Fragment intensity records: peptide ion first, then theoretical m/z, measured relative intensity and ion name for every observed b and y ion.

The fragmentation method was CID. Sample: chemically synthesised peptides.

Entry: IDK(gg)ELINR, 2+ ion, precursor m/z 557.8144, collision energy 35
x=1001.537, intensity=4, annotation=y7
x=940.510, intensity=10, annotation=b7
x=886.510, intensity=12, annotation=y6
x=826.467, intensity=22, annotation=b6
x=713.383, intensity=22, annotation=b5
x=644.373, intensity=43, annotation=y5
x=600.299, intensity=15, annotation=b4
x=515.330, intensity=37, annotation=y4
x=501.272, intensity=87, annotation=y7(2+)
x=471.256, intensity=24, annotation=b3
x=443.759, intensity=100, annotation=y6(2+)
x=402.246, intensity=54, annotation=y3
x=357.195, intensity=4, annotation=b5(2+)
x=322.690, intensity=2, annotation=y5(2+)
x=300.653, intensity=3, annotation=b4(2+)
x=289.162, intensity=29, annotation=y2
x=258.169, intensity=3, annotation=y4(2+)
x=229.118, intensity=5, annotation=b2
x=175.119, intensity=13, annotation=y1

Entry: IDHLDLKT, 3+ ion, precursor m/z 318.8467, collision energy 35
x=594.288, intensity=3, annotation=b5
x=476.271, intensity=2, annotation=y4
x=421.224, intensity=100, annotation=y7(2+)
x=418.237, intensity=2, annotation=b7(2+)
x=366.177, intensity=4, annotation=b3
x=363.711, intensity=3, annotation=y6(2+)
x=361.245, intensity=8, annotation=y3
x=297.648, intensity=3, annotation=b5(2+)
x=295.181, intensity=4, annotation=y5(2+)
x=240.134, intensity=2, annotation=b4(2+)
x=120.066, intensity=2, annotation=y1

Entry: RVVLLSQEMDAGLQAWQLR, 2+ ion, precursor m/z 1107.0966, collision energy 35
x=1958.016, intensity=1, annotation=y17
x=1925.990, intensity=1, annotation=b17
x=1858.948, intensity=1, annotation=y16
x=1797.932, intensity=2, annotation=b16
x=1745.864, intensity=1, annotation=y15
x=1632.780, intensity=4, annotation=y14
x=1611.852, intensity=4, annotation=b15
x=1545.748, intensity=1, annotation=y13
x=1540.815, intensity=4, annotation=b14
x=1417.689, intensity=2, annotation=y12
x=1412.757, intensity=4, annotation=b13
x=1299.673, intensity=3, annotation=b12
x=1288.647, intensity=9, annotation=y11
x=1242.651, intensity=3, annotation=b11
x=1171.614, intensity=80, annotation=b10
x=1157.606, intensity=4, annotation=y10
x=1056.587, intensity=4, annotation=b9
x=1042.579, intensity=100, annotation=y9
x=971.542, intensity=4, annotation=y8
x=963.499, intensity=1, annotation=b17(2+)
x=925.547, intensity=9, annotation=b8
x=899.469, intensity=1, annotation=b16(2+)
x=801.437, intensity=2, annotation=y6
x=796.504, intensity=2, annotation=b7
x=673.378, intensity=2, annotation=y5
x=602.341, intensity=1, annotation=y4
x=581.413, intensity=2, annotation=b5
x=468.329, intensity=1, annotation=b4

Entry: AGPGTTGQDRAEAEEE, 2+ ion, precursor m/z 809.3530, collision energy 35
x=1341.603, intensity=25, annotation=b14
x=1234.518, intensity=6, annotation=y11
x=1212.560, intensity=29, annotation=b13
x=1141.523, intensity=47, annotation=b12
x=1133.471, intensity=26, annotation=y10
x=1076.449, intensity=5, annotation=y9
x=1012.481, intensity=10, annotation=b11
x=948.391, intensity=6, annotation=y8
x=941.444, intensity=14, annotation=b10
x=833.364, intensity=18, annotation=y7
x=785.342, intensity=14, annotation=b9
x=773.834, intensity=1, annotation=y15(2+)
x=745.324, intensity=2, annotation=y14(2+)
x=735.826, intensity=100, annotation=b15(2+)
x=696.797, intensity=10, annotation=y13(2+)
x=677.262, intensity=10, annotation=y6
x=671.305, intensity=30, annotation=b14(2+)
x=670.315, intensity=2, annotation=b8
x=617.763, intensity=4, annotation=y11(2+)
x=606.784, intensity=11, annotation=b13(2+)
x=606.225, intensity=5, annotation=y5
x=571.265, intensity=3, annotation=b12(2+)
x=542.257, intensity=3, annotation=b7
x=506.744, intensity=4, annotation=b11(2+)
x=485.235, intensity=5, annotation=b6
x=477.183, intensity=20, annotation=y4
x=277.103, intensity=15, annotation=y2

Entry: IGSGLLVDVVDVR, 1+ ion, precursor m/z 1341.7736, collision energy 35
x=1228.690, intensity=4, annotation=y12
x=1171.668, intensity=23, annotation=y11
x=1167.662, intensity=4, annotation=b12
x=1084.636, intensity=10, annotation=y10
x=1068.594, intensity=18, annotation=b11
x=1027.615, intensity=5, annotation=y9
x=953.567, intensity=6, annotation=b10
x=914.531, intensity=5, annotation=y8
x=854.498, intensity=9, annotation=b9
x=801.446, intensity=3, annotation=y7
x=755.430, intensity=6, annotation=b8
x=702.378, intensity=10, annotation=y6
x=640.403, intensity=4, annotation=b7
x=587.351, intensity=100, annotation=y5
x=541.334, intensity=2, annotation=b6
x=488.283, intensity=2, annotation=y4
x=428.250, intensity=2, annotation=b5
x=389.214, intensity=1, annotation=y3

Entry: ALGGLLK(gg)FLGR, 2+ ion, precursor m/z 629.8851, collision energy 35
x=1084.651, intensity=13, annotation=b10
x=1074.642, intensity=19, annotation=y9
x=1027.630, intensity=48, annotation=b9
x=1017.620, intensity=5, annotation=y8
x=960.599, intensity=7, annotation=y7
x=914.546, intensity=13, annotation=b8
x=847.515, intensity=61, annotation=y6
x=767.477, intensity=43, annotation=b7
x=734.431, intensity=72, annotation=y5
x=594.367, intensity=12, annotation=y10(2+)
x=537.825, intensity=100, annotation=y9(2+)
x=525.340, intensity=19, annotation=b6
x=509.314, intensity=14, annotation=y8(2+)
x=492.293, intensity=69, annotation=y4
x=480.803, intensity=13, annotation=y7(2+)
x=424.261, intensity=7, annotation=y6(2+)
x=412.255, intensity=23, annotation=b5
x=384.242, intensity=21, annotation=b7(2+)
x=367.719, intensity=2, annotation=y5(2+)
x=345.224, intensity=18, annotation=y3
x=299.171, intensity=10, annotation=b4
x=242.150, intensity=1, annotation=b3
x=232.140, intensity=42, annotation=y2
x=185.128, intensity=1, annotation=b2

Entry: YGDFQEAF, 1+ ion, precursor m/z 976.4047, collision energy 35
x=811.326, intensity=100, annotation=b7
x=740.289, intensity=32, annotation=b6
x=641.293, intensity=2, annotation=y5
x=611.246, intensity=20, annotation=b5
x=494.225, intensity=4, annotation=y4
x=483.187, intensity=4, annotation=b4
x=336.119, intensity=8, annotation=b3

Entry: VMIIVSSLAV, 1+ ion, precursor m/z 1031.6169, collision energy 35
x=932.549, intensity=5, annotation=y9
x=914.538, intensity=100, annotation=b9
x=843.501, intensity=53, annotation=b8
x=801.508, intensity=17, annotation=y8
x=730.417, intensity=11, annotation=b7
x=688.424, intensity=2, annotation=y7
x=643.385, intensity=2, annotation=b6
x=575.340, intensity=6, annotation=y6
x=556.353, intensity=9, annotation=b5
x=457.284, intensity=4, annotation=b4
x=344.200, intensity=1, annotation=b3

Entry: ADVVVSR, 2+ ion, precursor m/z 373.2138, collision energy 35
x=674.383, intensity=2, annotation=y6
x=571.309, intensity=3, annotation=b6
x=559.356, intensity=50, annotation=y5
x=484.277, intensity=13, annotation=b5
x=460.288, intensity=96, annotation=y4
x=385.208, intensity=31, annotation=b4
x=361.219, intensity=100, annotation=y3
x=337.695, intensity=1, annotation=y6(2+)
x=286.140, intensity=51, annotation=b3
x=280.182, intensity=24, annotation=y5(2+)
x=262.151, intensity=18, annotation=y2
x=187.071, intensity=29, annotation=b2
x=175.119, intensity=3, annotation=y1